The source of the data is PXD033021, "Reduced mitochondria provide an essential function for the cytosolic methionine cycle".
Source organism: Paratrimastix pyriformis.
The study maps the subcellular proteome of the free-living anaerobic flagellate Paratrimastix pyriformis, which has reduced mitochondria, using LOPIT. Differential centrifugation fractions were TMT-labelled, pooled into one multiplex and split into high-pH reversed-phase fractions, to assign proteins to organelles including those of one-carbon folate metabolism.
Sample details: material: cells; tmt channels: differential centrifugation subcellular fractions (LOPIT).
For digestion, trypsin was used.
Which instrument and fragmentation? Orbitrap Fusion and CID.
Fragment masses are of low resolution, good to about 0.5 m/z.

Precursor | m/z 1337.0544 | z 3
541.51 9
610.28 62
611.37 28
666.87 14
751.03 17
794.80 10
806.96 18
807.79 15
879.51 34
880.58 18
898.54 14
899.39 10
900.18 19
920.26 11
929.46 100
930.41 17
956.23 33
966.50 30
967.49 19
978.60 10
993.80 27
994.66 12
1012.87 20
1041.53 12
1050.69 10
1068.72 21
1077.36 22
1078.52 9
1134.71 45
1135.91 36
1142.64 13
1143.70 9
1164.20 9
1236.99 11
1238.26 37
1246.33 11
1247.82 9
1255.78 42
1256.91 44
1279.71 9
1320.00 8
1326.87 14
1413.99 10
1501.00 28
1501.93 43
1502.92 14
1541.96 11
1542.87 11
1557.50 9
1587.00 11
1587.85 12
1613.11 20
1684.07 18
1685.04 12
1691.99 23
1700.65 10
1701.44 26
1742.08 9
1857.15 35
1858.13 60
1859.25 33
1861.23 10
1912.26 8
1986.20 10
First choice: (+229.16)-QVLDELNTIASQAAGGLLEPATSPAPTPASPTAPLQPR - high
Molecular formula: C173[13C]4H291N46[15N]O58 | Calculated mass: 4008.1371 Da | Error: +1.1 ppm | Explained intensity: 59% | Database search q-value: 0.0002 | From protein: Small nuclear ribonucleoprotein component (PAPYR_3939, A0ABQ8UKZ9) | Measured neutral mass: 4008.141 Da
Peak annotations:
mz,ion
929.46,y19^2+
610.28,y5
1134.71,y11
1255.78,b9
1135.91,y11 isotope
1857.15,y19
879.51,y8
956.23,b17^2+
966.50,y9
611.37,y5 isotope
1501.00,y15
993.80,y20^2+
1077.36,b19^2+
1012.87,b18^2+
1613.11,b13
967.49,y9 isotope
1684.07,b14
880.58,y8 isotope
751.03,y15^2+
1326.87,b10
666.87,y13^2+
1142.64,b8
1587.85,y16
1685.04,b14 isotope
1246.33,b23-18^2+
920.26,y19-18^2+
1541.96,b12 or y32^2+
1413.99,b11
794.80,y16^2+
1986.20,y20
1700.65,b33^2+
1143.70,b8 isotope
1742.08,y18-18